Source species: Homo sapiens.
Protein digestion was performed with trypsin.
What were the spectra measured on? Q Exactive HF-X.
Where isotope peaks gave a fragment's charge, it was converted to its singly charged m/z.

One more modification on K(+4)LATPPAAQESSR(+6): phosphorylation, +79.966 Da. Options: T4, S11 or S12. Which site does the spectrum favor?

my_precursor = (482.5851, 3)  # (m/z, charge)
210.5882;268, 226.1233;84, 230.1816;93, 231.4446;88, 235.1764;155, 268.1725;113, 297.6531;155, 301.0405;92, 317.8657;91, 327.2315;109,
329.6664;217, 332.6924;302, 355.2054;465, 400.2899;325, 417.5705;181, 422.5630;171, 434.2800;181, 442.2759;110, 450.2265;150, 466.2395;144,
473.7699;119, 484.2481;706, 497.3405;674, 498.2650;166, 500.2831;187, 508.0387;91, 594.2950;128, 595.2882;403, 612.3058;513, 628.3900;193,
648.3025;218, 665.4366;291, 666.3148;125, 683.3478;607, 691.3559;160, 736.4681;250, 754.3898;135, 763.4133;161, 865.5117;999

The evidence from y4 at 484.2481, y5 at 612.3058 and y6 at 683.3478 fits T4 and not S11. Ion evidence (y4 at 484.2481, y5 at 612.3058 and y6 at 683.3478) fits T4, not S12. The position is T4, as in K(+4)LAT(ph)PPAAQESSR(+6).

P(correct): 0.99
Peaks accounted for: 268.1725 y2; 297.6531 y5-18^2; 355.2054 y3; 400.2899 b4-98; 466.2395 y4-18; 484.2481 y4; 497.3405 b5-98; 498.2650 b4; 594.2950 y5-18; 595.2882 y5-17; 612.3058 y5; 648.3025 y12-18^2; 665.4366 b7-98; 666.3148 y6-17; 683.3478 y6; 736.4681 b8-98; 754.3898 y7; 763.4133 b7